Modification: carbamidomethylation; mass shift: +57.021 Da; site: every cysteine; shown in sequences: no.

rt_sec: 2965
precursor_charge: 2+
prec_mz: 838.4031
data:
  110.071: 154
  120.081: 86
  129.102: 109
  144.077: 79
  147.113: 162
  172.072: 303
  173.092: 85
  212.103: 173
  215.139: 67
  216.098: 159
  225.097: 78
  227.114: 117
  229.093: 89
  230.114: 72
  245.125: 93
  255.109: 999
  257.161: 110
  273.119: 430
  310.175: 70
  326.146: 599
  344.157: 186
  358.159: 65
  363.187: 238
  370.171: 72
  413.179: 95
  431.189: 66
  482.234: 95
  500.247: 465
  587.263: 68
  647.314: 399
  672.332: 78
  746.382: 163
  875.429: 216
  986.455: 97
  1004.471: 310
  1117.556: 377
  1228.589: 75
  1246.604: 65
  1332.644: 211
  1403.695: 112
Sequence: [+43.0058]-GATASQLEEVFHSEK (high)
Modified residues: carbamylation on the N-terminus | Elemental formula: C71H110N20O27 | Calculated mass: 1674.7849 Da | Protein match: Serpin B13 (SERPINB13, Q9UIV8) | Observed mass: 1674.792 Da
Peak identities:
- y1, 147.113
- y3, 363.187
- y4, 500.247
- y5, 647.314
- y6, 746.382
- y7, 875.429
- y8, 1004.471
- y9, 1117.556
- y11, 1332.644
- y12, 1403.695
- b2, 172.072
- b3, 273.119
- b4, 344.157
- b5, 431.189
- b7, 672.332
- y1-H2O, 129.102
- y4-H2O, 482.234
- y8-H2O, 986.455
- y10-NH3, 1228.589
- b3-H2O, 255.109
- b4-H2O, 326.146
- b5-H2O, 413.179
- a2, 144.077
- a3, 245.125
- AT internal, 173.092
- SQ internal, 216.098
- HS internal, 225.097
- EEV internal, 358.159
- imm. H, 110.071
- imm. F, 120.081

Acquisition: The sample comes from Homo sapiens. The sample: clinical group: histologically normal; time: adult; material: esophagus; extract: basic reversed-phase peptide fractionation; method: basic reversed-phase fractionation, LTQ Orbitrap Velos; fraction: 15. The peptides come from proteins digested with trypsin. Peptide fragmentation: HCD.